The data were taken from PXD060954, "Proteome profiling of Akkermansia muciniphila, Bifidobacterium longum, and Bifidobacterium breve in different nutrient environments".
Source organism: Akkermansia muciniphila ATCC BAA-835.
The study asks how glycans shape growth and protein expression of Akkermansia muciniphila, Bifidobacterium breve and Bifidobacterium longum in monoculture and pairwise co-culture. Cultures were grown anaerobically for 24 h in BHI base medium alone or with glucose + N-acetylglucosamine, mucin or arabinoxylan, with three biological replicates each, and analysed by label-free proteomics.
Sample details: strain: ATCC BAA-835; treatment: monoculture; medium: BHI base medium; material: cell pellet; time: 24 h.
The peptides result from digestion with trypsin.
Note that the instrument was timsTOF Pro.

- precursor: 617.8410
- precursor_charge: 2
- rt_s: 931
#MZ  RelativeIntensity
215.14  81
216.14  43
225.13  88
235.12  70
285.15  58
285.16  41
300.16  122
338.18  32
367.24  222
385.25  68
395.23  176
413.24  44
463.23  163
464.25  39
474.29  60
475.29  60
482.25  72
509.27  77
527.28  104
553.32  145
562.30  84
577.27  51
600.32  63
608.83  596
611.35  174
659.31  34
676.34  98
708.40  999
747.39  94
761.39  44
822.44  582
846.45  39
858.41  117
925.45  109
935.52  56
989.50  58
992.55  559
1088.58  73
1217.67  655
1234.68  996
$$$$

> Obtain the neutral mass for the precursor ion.
From (m/z − 1.00728) × 2 we get 1233.667 Da.

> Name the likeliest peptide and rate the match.
ELGLNPHDIVK 99%

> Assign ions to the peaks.
215.14 is a2, 225.13 is b2-H2O, 235.12 is int. PH, 285.15 is int. GLN, 300.16 is b3, 395.23 is b4-H2O, 413.24 is b4, 463.23 is int. PHDI, 474.29 is y4, 509.27 is b5-H2O, 527.28 is b5, 553.32 is y10++, 562.30 is int. PHDIV, 608.83 is precursor-H2O++, 611.35 is y5, 708.40 is y6, 761.39 is b7, 822.44 is y7, 858.41 is b8-H2O, 935.52 is y8, 989.50 is b9, 992.55 is y9, 1088.58 is b10, 1234.68 is precursor

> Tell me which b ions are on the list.
b3, b4, b5, b7, b9 and b10.

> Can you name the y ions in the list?
y4, y5, y6, y7, y8, y9 and y10.